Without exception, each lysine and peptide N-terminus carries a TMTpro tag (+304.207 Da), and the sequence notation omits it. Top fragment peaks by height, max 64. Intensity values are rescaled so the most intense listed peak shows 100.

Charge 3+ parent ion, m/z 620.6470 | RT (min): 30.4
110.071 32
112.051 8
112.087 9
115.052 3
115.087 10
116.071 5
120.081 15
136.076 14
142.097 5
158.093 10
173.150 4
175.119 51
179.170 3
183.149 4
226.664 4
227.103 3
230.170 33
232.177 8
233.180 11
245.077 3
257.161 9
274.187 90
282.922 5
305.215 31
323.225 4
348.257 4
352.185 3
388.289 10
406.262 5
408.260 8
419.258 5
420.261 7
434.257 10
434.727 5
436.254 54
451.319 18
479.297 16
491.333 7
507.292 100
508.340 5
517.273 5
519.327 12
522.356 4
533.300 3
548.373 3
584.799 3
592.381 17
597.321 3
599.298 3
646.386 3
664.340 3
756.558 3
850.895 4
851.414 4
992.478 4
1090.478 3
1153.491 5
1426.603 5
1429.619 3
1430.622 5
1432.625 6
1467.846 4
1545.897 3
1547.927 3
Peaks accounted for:
ion	m/z
y1	175.119
y2	274.187
y5	517.273
y6	664.340
y9	992.478
b1	434.257
b2	597.321
b4++	434.727
y1-NH3	158.093
y2-NH3	257.161
y10-NH3	1090.478
b4-NH3	851.414
a1	406.262
R-NH3 immonium	112.087
F immonium	120.081
Y immonium	136.076
whole tag	305.215
Best candidate: EYRDAQEFGADVR 99%
PTMs: only the fixed ones | Elemental formula: C74[13C]7H123N21[15N]2O27 | Calculated mass: 1858.9134 Da | Precursor error: +3.1 ppm | Explained intensity: 36% | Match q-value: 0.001 | From protein: Bromodomain-containing protein 4 (BRD4, O60885) | Species: Homo sapiens | Observed mass: 1858.919 Da | Residues the ladder does not order: R3-D4, A5-E7, G9-D11

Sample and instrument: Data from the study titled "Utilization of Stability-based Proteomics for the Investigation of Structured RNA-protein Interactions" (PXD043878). The sample was taken from Homo sapiens. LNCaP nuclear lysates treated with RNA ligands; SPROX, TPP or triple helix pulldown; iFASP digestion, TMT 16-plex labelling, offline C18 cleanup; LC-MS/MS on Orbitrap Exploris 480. Experimental condition: strain: LNCaP; material: nuclear lysate. Digested with trypsin. Fragment spectra were generated by HCD and measured on Orbitrap Exploris 480.